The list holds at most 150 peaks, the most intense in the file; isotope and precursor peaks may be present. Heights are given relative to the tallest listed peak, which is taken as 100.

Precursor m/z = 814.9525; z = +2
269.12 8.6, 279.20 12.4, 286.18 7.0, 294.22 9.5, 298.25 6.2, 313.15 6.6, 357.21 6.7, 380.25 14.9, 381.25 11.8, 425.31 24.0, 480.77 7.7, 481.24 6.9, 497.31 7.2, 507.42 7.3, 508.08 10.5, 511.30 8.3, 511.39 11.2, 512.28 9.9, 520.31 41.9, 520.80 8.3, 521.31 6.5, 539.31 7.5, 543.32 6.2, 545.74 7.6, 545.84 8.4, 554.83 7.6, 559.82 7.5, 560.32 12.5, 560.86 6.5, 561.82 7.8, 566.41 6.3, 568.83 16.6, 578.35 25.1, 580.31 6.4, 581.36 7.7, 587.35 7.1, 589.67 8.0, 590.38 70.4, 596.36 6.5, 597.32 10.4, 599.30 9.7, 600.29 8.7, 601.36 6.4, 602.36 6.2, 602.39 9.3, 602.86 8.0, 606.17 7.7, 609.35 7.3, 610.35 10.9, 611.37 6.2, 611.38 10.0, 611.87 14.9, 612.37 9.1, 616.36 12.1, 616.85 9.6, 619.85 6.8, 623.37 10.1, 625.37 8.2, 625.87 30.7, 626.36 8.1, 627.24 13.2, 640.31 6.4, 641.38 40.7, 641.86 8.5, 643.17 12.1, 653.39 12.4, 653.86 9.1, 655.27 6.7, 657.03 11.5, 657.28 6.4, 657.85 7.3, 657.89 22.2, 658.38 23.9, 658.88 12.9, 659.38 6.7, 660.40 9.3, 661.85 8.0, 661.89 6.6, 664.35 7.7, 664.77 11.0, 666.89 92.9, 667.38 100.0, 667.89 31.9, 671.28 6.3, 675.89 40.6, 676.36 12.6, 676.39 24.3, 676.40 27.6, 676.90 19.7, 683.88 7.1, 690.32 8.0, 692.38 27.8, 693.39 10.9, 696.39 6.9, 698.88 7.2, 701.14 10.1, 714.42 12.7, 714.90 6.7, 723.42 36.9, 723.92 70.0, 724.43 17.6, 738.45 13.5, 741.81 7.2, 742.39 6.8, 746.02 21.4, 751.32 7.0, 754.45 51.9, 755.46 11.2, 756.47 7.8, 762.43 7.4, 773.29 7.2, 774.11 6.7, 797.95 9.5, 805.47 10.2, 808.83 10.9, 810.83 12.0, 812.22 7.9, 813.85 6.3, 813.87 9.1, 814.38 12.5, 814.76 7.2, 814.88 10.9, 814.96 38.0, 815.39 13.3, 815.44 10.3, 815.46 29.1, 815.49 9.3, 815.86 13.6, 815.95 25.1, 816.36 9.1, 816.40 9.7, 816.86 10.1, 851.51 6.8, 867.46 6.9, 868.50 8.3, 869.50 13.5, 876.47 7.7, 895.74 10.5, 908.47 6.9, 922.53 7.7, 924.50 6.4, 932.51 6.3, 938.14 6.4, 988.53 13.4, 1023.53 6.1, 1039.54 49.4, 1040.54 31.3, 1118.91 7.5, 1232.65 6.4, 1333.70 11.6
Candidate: ENGKLVINGNPITIF
P(correct): 0.99
Modified residues: none
Elemental formula: C74H121N19O22
Monoisotopic mass: 1627.8934 Da
Precursor mass error: -1.8 ppm
Share of listed intensity explained: 20%
Cleavages seen: 6 of 14
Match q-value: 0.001
Protein: Glyceraldehyde-3-phosphate dehydrogenase (GAPDH, P04406)
Protein positions: 63-77
Taxon: Homo sapiens
Neutral mass: 1627.890 Da
Specificity: one end was not made by the enzyme
Order not shown by the fragments: E1-V6, G9-N10, P11-I12, I14-F15
Fragment ions:
590.38 → y(5)
754.45 → b(7)
1039.54 → b(10)
520.31 → b(10)++
641.38 → b(6)
675.89 → b(13)++
1040.54 → b(10) M+1
380.25 → y(3)
988.53 → y(9)
279.20 → y(2)
1333.70 → b(13)-NH3
755.46 → b(7) M+1
623.37 → b(6)-H2O
868.50 → b(8)
908.47 → b(9)-NH3
851.51 → b(8)-NH3
1232.65 → b(12)-NH3

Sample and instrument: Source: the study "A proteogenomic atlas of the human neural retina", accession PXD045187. Organism: Homo sapiens. The sample: material: neural retina; clinical group: healthy (no visual impairment). The peptides result from digestion with chymotrypsin. For these measurements the instrument was timsTOF Pro 2. Fragment tolerance: 0.5 m/z.